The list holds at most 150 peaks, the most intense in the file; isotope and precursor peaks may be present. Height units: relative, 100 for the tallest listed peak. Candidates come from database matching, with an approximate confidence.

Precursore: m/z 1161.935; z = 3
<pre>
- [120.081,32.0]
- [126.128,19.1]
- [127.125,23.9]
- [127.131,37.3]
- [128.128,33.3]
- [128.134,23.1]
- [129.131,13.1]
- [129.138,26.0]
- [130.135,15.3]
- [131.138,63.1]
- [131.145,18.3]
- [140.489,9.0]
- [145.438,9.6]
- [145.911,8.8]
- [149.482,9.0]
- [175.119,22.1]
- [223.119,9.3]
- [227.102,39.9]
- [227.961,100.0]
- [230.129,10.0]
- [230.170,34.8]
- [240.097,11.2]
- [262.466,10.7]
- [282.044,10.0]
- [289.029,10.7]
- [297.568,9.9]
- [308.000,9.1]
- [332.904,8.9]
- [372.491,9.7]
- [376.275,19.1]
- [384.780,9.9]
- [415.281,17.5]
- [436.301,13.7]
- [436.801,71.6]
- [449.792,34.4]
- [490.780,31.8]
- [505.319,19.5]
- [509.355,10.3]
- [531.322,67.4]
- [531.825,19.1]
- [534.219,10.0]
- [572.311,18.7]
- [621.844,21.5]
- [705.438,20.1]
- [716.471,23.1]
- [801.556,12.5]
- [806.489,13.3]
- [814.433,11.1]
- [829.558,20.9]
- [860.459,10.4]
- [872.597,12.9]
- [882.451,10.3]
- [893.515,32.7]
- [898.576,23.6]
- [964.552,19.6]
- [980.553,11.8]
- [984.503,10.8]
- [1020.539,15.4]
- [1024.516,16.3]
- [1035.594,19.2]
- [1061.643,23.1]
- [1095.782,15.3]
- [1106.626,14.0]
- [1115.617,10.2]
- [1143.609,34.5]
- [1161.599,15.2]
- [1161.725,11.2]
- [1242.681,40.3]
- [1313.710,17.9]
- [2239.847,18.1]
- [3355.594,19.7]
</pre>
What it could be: {"[+229.1629]-EK[+229.1629]LC[+47.9847]YVALDFEQEMATAAASTSLEK[+229.1629]": "probable, 90%"}
Modified residues: a TMT 6/10/11-plex tag on the N-terminus, a TMT 6/10/11-plex tag on K2, trioxidation on C4 and a TMT 6/10/11-plex tag on K25
Elemental formula: C143[13C]12H250N31[15N]3O51S2
Calculated monoisotopic mass: 3482.7769 Da
Share of listed intensity explained: 51%
Observed mass: 3482.783 Da
Annotation:
120.08,imm. F
126.13,reporter ion
127.13,reporter ion
127.13,reporter ion
128.13,reporter ion
128.13,reporter ion
129.13,reporter ion
129.14,reporter ion
130.14,reporter ion
131.14,reporter ion
131.15,reporter ion
230.17,tag ion
376.28,y1
415.28,b3^2+
490.78,b4^2+
505.32,y2
534.22,internal FEQE
572.31,b5^2+
621.84,b6^2+
705.44,y4
716.47,b2
801.56,a3
806.49,y5
829.56,b3
893.52,y6
964.55,y7
980.55,b4
1035.59,y8
1106.63,y9
1115.62,a5
1143.61,b5
1242.68,b6
1313.71,b7

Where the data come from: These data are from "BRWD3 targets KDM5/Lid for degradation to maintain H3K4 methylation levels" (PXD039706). The sample was prepared from Drosophila melanogaster. Recorded for this sample: material: embryos; time: 18-24 h after egg laying; extract: anti-HA immunoprecipitation; mixed conditions: BRWD3-HA IP and Oregon-R control IP, 3 replicates each. The peptides result from digestion with trypsin. Fragmentation was carried out by HCD, with Orbitrap Fusion as the instrument.